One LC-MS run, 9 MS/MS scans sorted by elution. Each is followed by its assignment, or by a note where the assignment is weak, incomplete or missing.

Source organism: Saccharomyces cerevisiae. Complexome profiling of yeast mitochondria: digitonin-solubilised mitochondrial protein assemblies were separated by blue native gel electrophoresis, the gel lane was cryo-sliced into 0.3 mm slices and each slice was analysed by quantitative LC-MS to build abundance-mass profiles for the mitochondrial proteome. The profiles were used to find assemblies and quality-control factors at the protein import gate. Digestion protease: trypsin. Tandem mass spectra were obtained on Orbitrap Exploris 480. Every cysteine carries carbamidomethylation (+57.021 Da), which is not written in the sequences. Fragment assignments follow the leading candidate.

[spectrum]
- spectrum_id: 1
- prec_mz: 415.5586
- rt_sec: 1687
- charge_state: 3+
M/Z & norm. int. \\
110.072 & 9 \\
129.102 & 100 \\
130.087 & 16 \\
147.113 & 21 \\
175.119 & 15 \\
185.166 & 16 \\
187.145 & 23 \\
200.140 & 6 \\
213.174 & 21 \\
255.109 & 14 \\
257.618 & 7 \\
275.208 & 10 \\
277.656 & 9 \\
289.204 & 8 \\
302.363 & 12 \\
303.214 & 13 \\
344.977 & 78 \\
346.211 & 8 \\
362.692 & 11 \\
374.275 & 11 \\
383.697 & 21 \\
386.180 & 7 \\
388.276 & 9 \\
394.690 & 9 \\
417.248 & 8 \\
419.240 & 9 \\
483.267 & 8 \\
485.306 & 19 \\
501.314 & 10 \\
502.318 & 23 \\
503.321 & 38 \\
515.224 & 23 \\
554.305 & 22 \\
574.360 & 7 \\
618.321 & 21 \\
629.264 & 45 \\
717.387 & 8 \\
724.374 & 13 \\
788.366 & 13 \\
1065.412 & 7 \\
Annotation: no assignments
Ranking: no confident match

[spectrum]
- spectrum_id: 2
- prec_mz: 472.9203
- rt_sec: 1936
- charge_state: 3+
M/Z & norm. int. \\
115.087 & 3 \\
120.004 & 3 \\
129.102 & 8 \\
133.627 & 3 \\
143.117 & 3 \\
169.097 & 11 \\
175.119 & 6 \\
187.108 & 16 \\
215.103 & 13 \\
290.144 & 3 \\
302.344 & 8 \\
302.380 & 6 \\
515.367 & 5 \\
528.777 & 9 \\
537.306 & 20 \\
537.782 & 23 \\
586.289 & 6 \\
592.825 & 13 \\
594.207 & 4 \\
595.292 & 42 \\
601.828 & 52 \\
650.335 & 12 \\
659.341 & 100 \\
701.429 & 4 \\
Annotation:
* 515.367 = y4
* 701.429 = y6 +GE
* 537.306 = y9(2+) +SER
* 601.828 = y10(2+) +E
* 659.341 = y11(2+) +D
* 215.103 = b2 +VD
* 129.102 = y1-H2O
* 592.825 = y10-H2O(2+)
* 650.335 = y11-H2O(2+)
* 187.108 = a2
Ranking:
1. VDESERGEVLRK: probable
Formula: C58H101N19O22; Taxon: Saccharomyces cerevisiae

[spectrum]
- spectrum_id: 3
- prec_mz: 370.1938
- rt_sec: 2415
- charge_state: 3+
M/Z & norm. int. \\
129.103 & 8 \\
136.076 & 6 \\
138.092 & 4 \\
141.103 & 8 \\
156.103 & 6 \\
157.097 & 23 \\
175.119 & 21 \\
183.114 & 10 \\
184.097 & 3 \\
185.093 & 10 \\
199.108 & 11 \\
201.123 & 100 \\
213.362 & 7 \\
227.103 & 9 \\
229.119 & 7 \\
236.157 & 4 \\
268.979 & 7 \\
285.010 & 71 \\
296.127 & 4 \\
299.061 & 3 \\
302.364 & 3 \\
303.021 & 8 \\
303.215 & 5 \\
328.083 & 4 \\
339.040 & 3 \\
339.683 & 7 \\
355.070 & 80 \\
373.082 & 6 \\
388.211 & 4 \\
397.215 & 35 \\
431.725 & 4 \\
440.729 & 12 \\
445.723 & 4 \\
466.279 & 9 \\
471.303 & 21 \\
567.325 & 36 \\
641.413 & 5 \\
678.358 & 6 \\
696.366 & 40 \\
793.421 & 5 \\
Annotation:
* 175.119 = y1 +R
* 303.215 = y2 +K
* 466.279 = y3 +Y
* 567.325 = y4 +T
* 696.366 = y5 +E
* 793.421 = y6 +P
* 397.215 = y6(2+)
* 440.729 = y7(2+) +S
* 229.119 = b2 +DL
* 678.358 = y5-H2O
* 339.683 = y5-H2O(2+)
* 388.211 = y6-H2O(2+)
* 431.725 = y7-H2O(2+)
* 201.123 = a2
* 157.097 = int(SP-CO)
* 185.093 = int(SP)
* 199.108 = int(PE-CO)
* 227.103 = int(PE)
* 136.076 = immonium Y
Ranking:
1. DLSPETYKR: secure
Formula: C48H77N13O17; Taxon: Saccharomyces cerevisiae

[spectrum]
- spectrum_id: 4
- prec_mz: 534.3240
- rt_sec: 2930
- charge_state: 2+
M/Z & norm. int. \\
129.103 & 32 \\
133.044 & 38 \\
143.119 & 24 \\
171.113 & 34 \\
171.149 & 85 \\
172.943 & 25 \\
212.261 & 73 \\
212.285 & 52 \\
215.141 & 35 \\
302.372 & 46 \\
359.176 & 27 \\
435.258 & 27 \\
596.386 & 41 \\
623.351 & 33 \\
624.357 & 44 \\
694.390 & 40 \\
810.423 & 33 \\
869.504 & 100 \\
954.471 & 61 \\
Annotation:
* 596.386 = y5
* 869.504 = y7 +CL
* 435.258 = y7(2+)
* 359.176 = b3 +VVC
* 129.103 = y1-H2O
* 171.149 = a2
* 133.044 = immonium C(cam)
Ranking:
1. VVCLVRPPK: uncertain

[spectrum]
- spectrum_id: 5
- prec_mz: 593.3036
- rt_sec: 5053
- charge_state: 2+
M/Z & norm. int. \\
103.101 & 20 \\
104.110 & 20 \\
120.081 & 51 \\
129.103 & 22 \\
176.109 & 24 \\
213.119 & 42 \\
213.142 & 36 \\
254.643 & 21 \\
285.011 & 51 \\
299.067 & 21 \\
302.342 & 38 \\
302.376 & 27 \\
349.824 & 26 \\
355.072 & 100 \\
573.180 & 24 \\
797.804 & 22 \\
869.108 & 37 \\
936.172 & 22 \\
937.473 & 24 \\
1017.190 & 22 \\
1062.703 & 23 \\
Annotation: no assignments
Ranking: no peptide assigned

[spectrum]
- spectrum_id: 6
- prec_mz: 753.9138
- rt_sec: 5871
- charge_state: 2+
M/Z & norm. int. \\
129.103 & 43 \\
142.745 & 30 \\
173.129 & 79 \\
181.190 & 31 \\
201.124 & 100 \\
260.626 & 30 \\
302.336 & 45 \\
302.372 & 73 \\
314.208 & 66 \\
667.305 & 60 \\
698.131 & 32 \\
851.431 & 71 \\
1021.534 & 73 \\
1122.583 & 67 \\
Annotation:
* 667.305 = y7
* 851.431 = y9 +AL
* 1021.534 = y11 +GI
* 1122.583 = y12 +T
* 201.124 = b2 +SL
* 314.208 = b3 +L
* 129.103 = y1-H2O
* 173.129 = a2
Ranking:
1. SLLATGIALGMASSSK: probable
Formula: C64H115N17O22S; Taxon: Saccharomyces cerevisiae

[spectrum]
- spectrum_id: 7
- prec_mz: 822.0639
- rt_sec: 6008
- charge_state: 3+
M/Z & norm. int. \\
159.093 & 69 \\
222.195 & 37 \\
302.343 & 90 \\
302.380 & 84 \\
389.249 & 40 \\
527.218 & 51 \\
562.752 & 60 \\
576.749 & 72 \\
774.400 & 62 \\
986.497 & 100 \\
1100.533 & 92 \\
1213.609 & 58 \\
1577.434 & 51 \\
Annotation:
* 389.249 = y3 +LTR
* 986.497 = y8
* 1100.533 = y9 +N
* 1213.609 = y10 +I
* 527.218 = b8(2+)
* 576.749 = b9(2+) +V
* 159.093 = immonium W
Ranking:
1. HNKPDDCWVVINGYVYDLTR: probable
Formula: C110H162N30O33S; Taxon: Saccharomyces cerevisiae

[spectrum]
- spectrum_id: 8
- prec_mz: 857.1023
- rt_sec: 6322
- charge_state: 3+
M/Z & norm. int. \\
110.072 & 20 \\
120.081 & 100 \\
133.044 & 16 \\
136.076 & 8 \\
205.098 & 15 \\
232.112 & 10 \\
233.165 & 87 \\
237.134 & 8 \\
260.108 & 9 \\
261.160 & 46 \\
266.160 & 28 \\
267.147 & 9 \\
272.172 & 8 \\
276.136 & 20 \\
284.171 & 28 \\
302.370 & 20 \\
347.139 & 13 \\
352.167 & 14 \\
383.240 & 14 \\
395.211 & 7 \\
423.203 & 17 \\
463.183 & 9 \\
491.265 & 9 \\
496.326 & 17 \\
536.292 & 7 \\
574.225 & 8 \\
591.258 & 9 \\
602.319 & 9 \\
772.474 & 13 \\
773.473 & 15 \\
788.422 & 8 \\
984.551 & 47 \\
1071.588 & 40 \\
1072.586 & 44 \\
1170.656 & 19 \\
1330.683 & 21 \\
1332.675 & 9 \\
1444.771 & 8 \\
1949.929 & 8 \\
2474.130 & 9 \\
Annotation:
* 284.171 = y2 +HK
* 383.240 = y3 +V
* 496.326 = y4 +L
* 772.474 = y6 +YL
* 984.551 = y8 +PD
* 1071.588 = y9 +S
* 1170.656 = y10 +V
* 1330.683 = y11 +C
* 261.160 = b2 +IF
* 536.292 = b5 +FGA
* 266.160 = y2-H2O
* 267.147 = y2-NH3
* 233.165 = a2
* 205.098 = int(FG)
* 232.112 = int(CV-CO)
* 237.134 = int(VH)
* 260.108 = int(CV)
* 276.136 = int(FGA)
* 347.139 = int(CVS)
* 352.167 = int(FFG)
* 423.203 = int(FFGA)
* 463.183 = int(SPDY)
* 602.319 = int(PDYLL)
* 110.072 = immonium H
* 120.081 = immonium F
* 133.044 = immonium C(cam)
* 136.076 = immonium Y
* 1072.586 = y9+i
Ranking:
1. IFFGAFGNSGQICVSPDYLLVHK: probable
Formula: C120H177N29O32S; Taxon: Saccharomyces cerevisiae

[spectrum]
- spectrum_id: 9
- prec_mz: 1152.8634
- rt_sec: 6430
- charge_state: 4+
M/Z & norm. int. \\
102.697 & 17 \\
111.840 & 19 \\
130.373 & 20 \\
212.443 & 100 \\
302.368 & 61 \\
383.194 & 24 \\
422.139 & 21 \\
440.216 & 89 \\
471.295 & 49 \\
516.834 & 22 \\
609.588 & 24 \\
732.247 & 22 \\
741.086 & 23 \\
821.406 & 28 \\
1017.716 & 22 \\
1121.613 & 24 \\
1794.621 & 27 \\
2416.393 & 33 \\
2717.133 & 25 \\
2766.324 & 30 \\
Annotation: no assignments
Ranking: no confident match